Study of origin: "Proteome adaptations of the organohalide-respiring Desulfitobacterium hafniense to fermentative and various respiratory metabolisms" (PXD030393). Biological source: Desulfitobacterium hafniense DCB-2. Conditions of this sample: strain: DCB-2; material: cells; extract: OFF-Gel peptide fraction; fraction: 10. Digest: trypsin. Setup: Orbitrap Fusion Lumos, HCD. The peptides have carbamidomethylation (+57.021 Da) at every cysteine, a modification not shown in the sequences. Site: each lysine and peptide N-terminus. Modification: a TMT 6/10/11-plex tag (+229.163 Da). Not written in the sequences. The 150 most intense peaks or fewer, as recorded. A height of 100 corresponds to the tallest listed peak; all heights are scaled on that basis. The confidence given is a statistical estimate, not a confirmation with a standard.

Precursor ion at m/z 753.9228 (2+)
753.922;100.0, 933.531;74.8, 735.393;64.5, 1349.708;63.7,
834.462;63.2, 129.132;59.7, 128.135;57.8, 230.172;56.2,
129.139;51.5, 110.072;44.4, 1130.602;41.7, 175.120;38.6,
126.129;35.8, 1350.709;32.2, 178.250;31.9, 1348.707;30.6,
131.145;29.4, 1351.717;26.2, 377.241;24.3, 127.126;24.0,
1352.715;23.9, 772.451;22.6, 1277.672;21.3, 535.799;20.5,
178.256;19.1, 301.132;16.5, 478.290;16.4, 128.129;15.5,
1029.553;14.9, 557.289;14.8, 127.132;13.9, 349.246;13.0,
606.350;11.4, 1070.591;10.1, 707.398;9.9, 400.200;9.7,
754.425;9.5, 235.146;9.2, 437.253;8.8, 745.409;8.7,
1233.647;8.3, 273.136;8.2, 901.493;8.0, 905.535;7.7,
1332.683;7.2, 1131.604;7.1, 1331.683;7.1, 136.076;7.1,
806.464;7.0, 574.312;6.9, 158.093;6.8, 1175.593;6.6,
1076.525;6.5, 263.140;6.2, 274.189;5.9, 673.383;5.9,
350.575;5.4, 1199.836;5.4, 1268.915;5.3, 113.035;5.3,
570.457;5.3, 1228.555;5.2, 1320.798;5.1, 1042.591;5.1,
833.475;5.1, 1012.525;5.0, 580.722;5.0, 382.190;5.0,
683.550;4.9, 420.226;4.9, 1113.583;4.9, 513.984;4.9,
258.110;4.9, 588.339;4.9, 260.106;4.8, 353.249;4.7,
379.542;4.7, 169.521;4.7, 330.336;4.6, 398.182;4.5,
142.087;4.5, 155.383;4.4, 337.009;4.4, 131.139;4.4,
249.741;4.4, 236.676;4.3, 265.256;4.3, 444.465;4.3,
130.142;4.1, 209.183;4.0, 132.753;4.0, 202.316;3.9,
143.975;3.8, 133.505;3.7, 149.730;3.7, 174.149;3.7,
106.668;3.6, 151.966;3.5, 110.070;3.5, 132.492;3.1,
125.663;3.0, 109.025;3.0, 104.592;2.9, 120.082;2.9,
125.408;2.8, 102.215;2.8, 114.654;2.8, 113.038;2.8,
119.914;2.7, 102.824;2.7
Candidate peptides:
* FTQEVVHYVR	secure, 99%
PTMs: only the fixed ones; Chemical formula: C67[13C]4H108N17[15N]O18; Calculated monoisotopic mass: 1505.8194 Da; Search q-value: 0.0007; Observed mass: 1505.831 Da; Residues the ladder does not order: none
Peak labels: 110.072 -> imm. H, 120.082 -> imm. F, 126.129 -> reporter ion, 127.126 -> reporter ion, 127.132 -> reporter ion, 128.129 -> reporter ion, 128.135 -> reporter ion, 129.132 -> reporter ion, 129.139 -> reporter ion, 130.142 -> reporter ion, 131.139 -> reporter ion, 131.145 -> reporter ion, 136.076 -> imm. Y, 158.093 -> y(1)-NH3, 175.120 -> y(1), 230.172 -> cleaved tag, 235.146 -> int YV-CO, 258.110 -> int QE, 263.140 -> int YV, 273.136 -> int HY-CO, 274.189 -> y(2), 301.132 -> int HY, 349.246 -> a(1), 377.241 -> b(1), 400.200 -> int VHY, 420.226 -> y(3)-NH3, 437.253 -> y(3), 478.290 -> b(2), 535.799 -> b(7)²⁺, 557.289 -> y(4)-NH3, 574.312 -> y(4), 588.339 -> b(3)-H2O, 606.350 -> b(3), 673.383 -> y(5), 707.398 -> a(4), 735.393 -> b(4), 745.409 -> precursor-NH3²⁺, 753.922 -> precursor²⁺, 754.425 -> precursor²⁺+i, 772.451 -> y(6), 806.464 -> a(5), 834.462 -> b(5), 901.493 -> y(7), 905.535 -> a(6), 933.531 -> b(6), 1012.525 -> y(8)-NH3, 1029.553 -> y(8), 1042.591 -> a(7), 1070.591 -> b(7), 1113.583 -> y(9)-NH3, 1130.602 -> y(9), 1131.604 -> y(9)+i, 1233.647 -> b(8)